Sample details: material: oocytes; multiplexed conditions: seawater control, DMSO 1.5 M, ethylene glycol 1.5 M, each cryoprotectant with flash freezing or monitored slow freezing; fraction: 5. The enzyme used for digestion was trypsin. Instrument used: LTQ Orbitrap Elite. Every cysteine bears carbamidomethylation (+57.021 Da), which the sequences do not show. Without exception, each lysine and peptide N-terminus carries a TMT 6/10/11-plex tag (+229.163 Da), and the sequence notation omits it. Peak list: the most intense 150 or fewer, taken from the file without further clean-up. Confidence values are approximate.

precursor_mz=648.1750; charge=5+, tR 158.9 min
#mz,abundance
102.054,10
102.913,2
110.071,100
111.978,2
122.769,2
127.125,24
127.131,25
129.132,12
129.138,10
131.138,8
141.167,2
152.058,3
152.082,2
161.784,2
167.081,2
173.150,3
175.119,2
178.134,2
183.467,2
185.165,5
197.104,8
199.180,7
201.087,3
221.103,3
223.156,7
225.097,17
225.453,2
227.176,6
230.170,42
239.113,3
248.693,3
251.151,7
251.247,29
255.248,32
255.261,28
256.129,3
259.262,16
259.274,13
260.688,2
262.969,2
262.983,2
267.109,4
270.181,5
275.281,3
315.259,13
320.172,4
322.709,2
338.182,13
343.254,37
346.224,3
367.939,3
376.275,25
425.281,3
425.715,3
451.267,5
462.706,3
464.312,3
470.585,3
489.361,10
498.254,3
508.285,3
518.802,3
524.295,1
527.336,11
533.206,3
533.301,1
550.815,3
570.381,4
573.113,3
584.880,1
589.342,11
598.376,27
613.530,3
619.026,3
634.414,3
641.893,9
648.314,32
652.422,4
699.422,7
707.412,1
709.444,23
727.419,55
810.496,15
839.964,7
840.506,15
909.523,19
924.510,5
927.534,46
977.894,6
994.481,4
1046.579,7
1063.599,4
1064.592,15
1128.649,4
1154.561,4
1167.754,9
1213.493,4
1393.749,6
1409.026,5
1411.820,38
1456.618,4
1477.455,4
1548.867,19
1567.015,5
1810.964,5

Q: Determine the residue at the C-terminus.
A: Lysine, i.e. K.

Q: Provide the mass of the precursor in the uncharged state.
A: It is 3235.839 Da, since (m/z − 1.00728) × 5 gives that value.

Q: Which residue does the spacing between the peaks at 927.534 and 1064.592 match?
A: A residue mass of 137.059, that of histidine (H), matches the observed gap of 137.058.

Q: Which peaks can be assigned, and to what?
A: y1 (376.275); y2 (489.361); y3 (652.422); y4 (709.444); y5 (810.496); y6 (1167.754); y7++ (641.893); y8 (1411.820); y9 (1548.867); y12++ (924.510); b1 (343.254); b3 (527.336); b4 (598.376); b5 (727.419); b6 (840.506); b7 (927.534); b8 (1064.592); b9++ (589.342); y3-H2O (634.414); b7-H2O (909.523); b8-H2O (1046.579); a1 (315.259); a4 (570.381); a5 (699.422); internal SH-CO (197.104); internal LI-CO (199.180); internal AE (201.087); internal HL-CO (223.156); internal SH (225.097); internal LI (227.176); internal EH-CO (239.113); internal HL (251.151); internal PSA (256.129); internal EH (267.109); internal IVG (270.181); internal LSH-H2O (320.172); internal LSH (338.182); internal LSHL (451.267); internal PSAEL (498.254); imm(E) (102.054); imm(H) (110.071); whole tag (230.170); reporter (127.125); reporter (127.131); reporter (129.132); reporter (129.138); reporter (131.138)

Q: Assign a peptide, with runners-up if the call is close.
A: IPSAELSHLIVGLEHEDKTGYIK (prob. 99%)

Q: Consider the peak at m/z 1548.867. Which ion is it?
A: That's y9 at m/z 1548.867, in other words the last 9 residues (HEDKTGYIK), charge 1+.